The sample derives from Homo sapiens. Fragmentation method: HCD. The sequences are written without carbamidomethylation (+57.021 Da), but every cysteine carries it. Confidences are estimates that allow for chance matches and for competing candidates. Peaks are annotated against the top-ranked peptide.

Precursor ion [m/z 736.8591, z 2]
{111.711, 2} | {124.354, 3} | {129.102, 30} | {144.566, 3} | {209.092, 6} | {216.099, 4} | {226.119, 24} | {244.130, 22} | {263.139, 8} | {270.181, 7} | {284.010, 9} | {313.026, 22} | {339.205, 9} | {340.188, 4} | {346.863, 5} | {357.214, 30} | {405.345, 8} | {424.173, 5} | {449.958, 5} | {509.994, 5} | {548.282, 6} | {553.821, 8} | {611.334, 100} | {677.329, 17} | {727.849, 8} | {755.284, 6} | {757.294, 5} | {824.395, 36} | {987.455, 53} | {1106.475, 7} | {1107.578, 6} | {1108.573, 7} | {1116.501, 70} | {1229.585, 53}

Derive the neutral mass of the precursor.
The expression (m/z − 1.00728) × 2 evaluates to 1471.704 Da.

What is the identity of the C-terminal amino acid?
Phenylalanine, written F.

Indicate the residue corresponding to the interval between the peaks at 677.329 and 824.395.
They sit 147.066 apart, and that matches phenylalanine (F) (residue mass 147.068).

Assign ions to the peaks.
1116.50 is y8, 1229.59 is y9, 987.46 is y7, 824.40 is y6, 357.21 is b3, 226.12 is b2-H2O, 244.13 is b2, 677.33 is y5, 339.21 is b3-H2O, 727.85 is precursor-H2O(2+), 263.14 is y2, 548.28 is y4, 340.19 is b3-NH3

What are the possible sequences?
DKLEYFEERPF
Certainty: firm, 99%